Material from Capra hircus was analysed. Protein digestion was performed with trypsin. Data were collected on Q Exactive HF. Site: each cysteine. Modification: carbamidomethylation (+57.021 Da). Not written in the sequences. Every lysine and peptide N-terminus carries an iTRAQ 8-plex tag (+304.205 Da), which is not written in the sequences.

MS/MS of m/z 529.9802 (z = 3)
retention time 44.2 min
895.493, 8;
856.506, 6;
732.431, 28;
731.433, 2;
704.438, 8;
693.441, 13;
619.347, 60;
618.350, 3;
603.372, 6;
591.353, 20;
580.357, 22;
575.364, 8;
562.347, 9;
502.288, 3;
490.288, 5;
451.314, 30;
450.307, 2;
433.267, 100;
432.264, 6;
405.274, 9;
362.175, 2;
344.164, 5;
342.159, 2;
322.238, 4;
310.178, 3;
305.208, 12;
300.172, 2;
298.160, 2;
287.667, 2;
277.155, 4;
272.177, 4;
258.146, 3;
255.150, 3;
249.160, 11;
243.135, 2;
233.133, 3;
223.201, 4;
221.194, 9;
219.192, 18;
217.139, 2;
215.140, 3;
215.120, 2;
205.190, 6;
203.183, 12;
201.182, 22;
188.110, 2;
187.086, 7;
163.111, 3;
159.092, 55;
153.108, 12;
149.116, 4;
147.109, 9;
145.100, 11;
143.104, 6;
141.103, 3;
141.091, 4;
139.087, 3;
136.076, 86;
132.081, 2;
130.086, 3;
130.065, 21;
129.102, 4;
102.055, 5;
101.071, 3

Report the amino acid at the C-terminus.
Lysine [K].

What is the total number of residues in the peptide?
A total of 7 residues.

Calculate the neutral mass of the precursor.
Taking the proton mass 1.00728 off the m/z and then multiplying by 3 gives 1586.919 Da.

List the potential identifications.
QWLYLEK (confidence 0.99)

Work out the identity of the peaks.
101.071 -> immonium Q; 102.055 -> immonium E; 136.076 -> immonium Y; 159.092 -> immonium W; 243.135 -> internal LE; 249.160 -> internal LY-CO; 277.155 -> internal LY; 405.274 -> a1; 433.267 -> b1; 451.314 -> y1; 562.347 -> y2-H2O; 580.357 -> y2; 591.353 -> a2; 619.347 -> b2; 693.441 -> y3; 704.438 -> a3; 732.431 -> b3; 856.506 -> y4; 895.493 -> b4

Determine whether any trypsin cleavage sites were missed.
Missed cleavages: none.

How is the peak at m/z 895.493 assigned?
That's b4 at m/z 895.493, in other words the first 4 residues (QWLY), charge 1+.

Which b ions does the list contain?
b1, b2, b3 and b4.